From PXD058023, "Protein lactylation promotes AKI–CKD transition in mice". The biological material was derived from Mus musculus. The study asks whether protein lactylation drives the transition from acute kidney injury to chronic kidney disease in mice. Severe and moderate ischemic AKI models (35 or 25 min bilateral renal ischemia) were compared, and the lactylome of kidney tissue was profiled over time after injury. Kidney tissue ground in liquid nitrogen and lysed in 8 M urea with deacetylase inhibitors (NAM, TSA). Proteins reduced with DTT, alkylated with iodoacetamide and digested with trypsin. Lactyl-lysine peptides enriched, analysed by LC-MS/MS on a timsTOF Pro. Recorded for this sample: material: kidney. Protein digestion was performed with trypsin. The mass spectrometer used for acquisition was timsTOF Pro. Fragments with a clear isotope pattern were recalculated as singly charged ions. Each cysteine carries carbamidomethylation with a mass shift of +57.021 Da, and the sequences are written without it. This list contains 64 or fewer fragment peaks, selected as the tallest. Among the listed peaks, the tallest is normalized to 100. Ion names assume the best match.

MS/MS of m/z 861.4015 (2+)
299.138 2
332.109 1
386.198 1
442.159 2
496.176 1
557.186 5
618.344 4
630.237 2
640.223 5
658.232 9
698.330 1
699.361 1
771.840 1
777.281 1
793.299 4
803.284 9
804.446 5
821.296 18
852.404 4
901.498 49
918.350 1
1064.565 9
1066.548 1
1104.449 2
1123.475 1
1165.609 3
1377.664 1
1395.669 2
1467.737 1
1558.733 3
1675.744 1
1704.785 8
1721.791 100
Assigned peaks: 618.34 [y(4)]; 804.45 [y(6)]; 901.50 [y(7)]; 1064.57 [y(8)]; 1165.61 [y(9)]; 1395.67 [y(11)]; 698.33 [y(11)²⁺]; 1558.73 [y(12)]; 442.16 [b(3)]; 557.19 [b(4)]; 658.23 [b(5)]; 821.30 [b(6)]; 918.35 [b(7)]; 1104.45 [b(9)]; 386.20 [y(3)-H2O]; 1377.66 [y(11)-H2O]; 640.22 [b(5)-H2O]; 803.28 [b(6)-H2O]; 299.14 [a(2)]; 630.24 [a(5)]; 793.30 [a(6)]; 1721.79 [parent]; 332.11 [internal-DDT]
Best hit: YYDDTYPSVK[+86.0368]EQK, probability 0.90
Calculated monoisotopic mass: 1720.7832 Da; Explained intensity: 92%; Backbone bonds with an ion: 8 of 12; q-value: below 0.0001; From protein: Coatomer subunit zeta-1 (Copz1, P61924); Taxon: Mus musculus; Neutral mass: 1720.788 Da